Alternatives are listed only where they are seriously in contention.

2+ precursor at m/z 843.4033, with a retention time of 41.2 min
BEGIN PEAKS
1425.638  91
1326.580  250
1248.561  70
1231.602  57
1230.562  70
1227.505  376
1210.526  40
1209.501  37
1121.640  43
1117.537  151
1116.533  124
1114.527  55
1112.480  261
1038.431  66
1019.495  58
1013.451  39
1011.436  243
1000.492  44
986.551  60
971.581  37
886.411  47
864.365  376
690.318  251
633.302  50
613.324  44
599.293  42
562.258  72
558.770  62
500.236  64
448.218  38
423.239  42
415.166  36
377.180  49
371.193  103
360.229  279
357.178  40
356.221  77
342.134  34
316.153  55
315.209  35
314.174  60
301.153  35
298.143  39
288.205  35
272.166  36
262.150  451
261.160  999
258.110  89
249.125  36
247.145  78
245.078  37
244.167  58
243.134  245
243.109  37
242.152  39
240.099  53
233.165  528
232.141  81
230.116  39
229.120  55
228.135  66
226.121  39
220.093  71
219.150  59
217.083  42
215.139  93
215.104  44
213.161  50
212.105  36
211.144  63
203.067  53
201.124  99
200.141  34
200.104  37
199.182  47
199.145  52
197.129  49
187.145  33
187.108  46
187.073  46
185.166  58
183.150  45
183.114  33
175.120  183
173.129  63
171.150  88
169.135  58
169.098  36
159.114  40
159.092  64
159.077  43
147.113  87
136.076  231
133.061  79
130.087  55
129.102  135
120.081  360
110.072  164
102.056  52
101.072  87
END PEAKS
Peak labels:
175.120 → y1
262.150 → y2
377.180 → y3
448.218 → y4
562.258 → y5
633.302 → y6
690.318 → y7
864.365 → y8
1011.436 → y9
1112.480 → y10
1227.505 → y11
1326.580 → y12
1425.638 → y13
261.160 → b2
360.229 → b3
1209.501 → y11-H2O
233.165 → a2
159.077 → int. AD-CO
171.150 → int. VV-CO
187.073 → int. AD
187.108 → int. VD-CO
199.145 → int. VV
203.067 → int. DS
215.104 → int. VD
217.083 → int. DT
219.150 → int. FV-CO
243.109 → int. GAN
247.145 → int. FV
249.125 → int. TF
298.143 → int. VDT-H2O
314.174 → int. VVD
316.153 → int. VDT
120.081 → F immonium
Proposed peptide: LFVVDTFC[Propionamide]GANADSR
Probability correct: 99%
Mods: propionamide on C8
Elemental formula: C73H112N20O24S
Calculated monoisotopic mass: 1684.7879 Da
Cleavages seen: 13 of 14
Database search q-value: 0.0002
Measured neutral mass: 1684.792 Da
Order not shown by the fragments: L1-F2

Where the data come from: Digestion was done with trypsin. Acquisition was done on Q Exactive.